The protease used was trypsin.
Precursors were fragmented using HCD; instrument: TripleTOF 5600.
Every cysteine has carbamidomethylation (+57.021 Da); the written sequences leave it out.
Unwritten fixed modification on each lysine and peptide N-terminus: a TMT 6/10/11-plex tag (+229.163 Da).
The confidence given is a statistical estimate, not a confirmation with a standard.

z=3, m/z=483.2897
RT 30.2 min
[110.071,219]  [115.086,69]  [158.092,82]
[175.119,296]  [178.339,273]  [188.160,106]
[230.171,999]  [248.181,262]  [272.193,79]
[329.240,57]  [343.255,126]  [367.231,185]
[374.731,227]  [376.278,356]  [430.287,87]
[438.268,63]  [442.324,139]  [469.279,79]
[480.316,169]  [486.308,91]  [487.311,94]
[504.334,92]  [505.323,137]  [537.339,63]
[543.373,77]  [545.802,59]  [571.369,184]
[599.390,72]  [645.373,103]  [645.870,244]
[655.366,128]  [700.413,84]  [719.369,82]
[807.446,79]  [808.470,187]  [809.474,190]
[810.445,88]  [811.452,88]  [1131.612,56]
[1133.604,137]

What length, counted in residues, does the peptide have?
8 residues.

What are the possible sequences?
LVEESREK (0.99)

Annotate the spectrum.
376.278 y1, 505.323 y2, 374.731 y4^2, 343.255 b1, 442.324 b2, 571.369 b3, 700.413 b4, 487.311 y2-H2O, 543.373 a3, 230.171 cleaved tag

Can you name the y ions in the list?
y1, y2 and y4.

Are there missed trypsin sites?
The enzyme failed to cut after R6, giving a count of 1.

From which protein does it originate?
Ras suppressor protein 1 (RSU1, Q15404), residues 8 to 15.